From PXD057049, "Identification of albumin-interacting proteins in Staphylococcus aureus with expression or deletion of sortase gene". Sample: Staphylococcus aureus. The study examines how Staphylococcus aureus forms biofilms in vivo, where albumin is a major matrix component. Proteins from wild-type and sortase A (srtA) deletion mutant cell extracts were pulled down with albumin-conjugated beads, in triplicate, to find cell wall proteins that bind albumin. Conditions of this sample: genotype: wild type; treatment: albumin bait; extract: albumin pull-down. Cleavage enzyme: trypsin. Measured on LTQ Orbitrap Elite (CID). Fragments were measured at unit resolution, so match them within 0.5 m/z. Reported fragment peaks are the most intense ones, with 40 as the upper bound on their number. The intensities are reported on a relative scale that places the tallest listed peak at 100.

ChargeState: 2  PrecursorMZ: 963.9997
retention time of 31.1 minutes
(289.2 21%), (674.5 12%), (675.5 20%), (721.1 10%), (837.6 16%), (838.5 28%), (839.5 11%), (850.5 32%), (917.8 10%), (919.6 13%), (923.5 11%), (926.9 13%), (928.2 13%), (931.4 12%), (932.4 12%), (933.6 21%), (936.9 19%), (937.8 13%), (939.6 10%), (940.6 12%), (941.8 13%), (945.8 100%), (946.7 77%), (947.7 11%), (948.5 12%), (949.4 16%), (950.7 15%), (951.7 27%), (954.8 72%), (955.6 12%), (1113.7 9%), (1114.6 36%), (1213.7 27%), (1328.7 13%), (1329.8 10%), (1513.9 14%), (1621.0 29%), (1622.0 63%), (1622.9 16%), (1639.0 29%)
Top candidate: QVSVGKDVYLYGTIN(+0.98)NR
Assignment confidence: 95%
Modified residues: deamidation on N15
Elemental formula: C85H135N23O28
Precursor mass error: +0.1 ppm
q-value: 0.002
Order taken from the database: Q1-V2, S3-V4, G5-K6, G12-N15, N16-R17
What each peak is: 954.8 precursor-H2O++ | 1622.0 b15-NH3 | 1114.6 y9 | 850.5 y15++ | 1639.0 b15 | 1621.0 b15-H2O | 838.5 y7 | 1213.7 y10 | 951.7 y8 | 933.6 y8-H2O | 289.2 y2 | 675.5 y6 | 1622.9 b15-NH3 isotope | 1513.9 y13 | 1328.7 y11 | 839.5 y7 isotope | 1329.8 y11 isotope